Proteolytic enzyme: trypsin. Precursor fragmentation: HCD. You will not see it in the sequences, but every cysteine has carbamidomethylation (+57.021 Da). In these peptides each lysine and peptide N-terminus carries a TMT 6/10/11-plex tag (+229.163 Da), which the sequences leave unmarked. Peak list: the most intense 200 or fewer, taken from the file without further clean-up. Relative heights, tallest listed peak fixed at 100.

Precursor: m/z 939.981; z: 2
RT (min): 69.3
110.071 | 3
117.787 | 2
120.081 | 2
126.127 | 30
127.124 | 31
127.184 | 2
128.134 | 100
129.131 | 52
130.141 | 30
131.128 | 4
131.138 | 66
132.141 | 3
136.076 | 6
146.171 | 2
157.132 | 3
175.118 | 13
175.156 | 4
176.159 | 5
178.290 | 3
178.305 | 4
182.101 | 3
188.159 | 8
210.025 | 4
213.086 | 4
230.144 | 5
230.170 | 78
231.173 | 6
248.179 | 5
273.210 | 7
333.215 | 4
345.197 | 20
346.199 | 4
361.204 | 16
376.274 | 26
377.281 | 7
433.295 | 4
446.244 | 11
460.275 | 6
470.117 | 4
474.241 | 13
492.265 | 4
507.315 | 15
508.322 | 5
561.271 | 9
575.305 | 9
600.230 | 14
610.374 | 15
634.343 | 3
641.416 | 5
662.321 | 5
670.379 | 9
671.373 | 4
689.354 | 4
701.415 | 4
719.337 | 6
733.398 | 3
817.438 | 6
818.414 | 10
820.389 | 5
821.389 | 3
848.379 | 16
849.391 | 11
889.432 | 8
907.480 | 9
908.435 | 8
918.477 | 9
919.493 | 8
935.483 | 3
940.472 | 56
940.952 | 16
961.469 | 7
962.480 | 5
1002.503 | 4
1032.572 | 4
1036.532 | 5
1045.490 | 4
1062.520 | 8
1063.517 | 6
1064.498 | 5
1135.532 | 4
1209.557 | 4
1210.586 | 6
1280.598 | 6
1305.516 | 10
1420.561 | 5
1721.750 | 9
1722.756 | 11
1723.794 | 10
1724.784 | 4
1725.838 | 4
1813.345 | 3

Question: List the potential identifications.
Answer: DESTGEITFYMK (99%)

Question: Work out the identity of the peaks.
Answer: 120.081 [F immonium]; 126.127 [tag reporter]; 127.124 [tag reporter]; 128.134 [tag reporter]; 129.131 [tag reporter]; 130.141 [tag reporter]; 131.138 [tag reporter]; 132.141 [tag reporter isotope]; 136.076 [Y immonium]; 230.170 [intact tag]; 231.173 [intact tag isotope]; 345.197 [b1]; 346.199 [b1 isotope]; 376.274 [y1]; 377.281 [y1 isotope]; 446.244 [a2]; 474.241 [b2]; 507.315 [y2]; 508.322 [y2 isotope]; 561.271 [b3]; 662.321 [b4]; 670.379 [y3]; 719.337 [b5]; 817.438 [y4]; 820.389 [a6]; 821.389 [a6 isotope]; 848.379 [b6]; 918.477 [y5]; 961.469 [b7]; 962.480 [b7 isotope]; 1062.520 [b8]; 1063.517 [b8 isotope]

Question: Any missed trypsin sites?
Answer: Missed sites: 0.

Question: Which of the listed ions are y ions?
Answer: y1, y2, y3, y4 and y5.

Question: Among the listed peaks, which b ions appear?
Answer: b1, b2, b3, b4, b5, b6, b7 and b8.

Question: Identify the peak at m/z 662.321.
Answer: You are looking at b4 at m/z 662.321, which corresponds to the first 4 residues (DEST), charge 1+.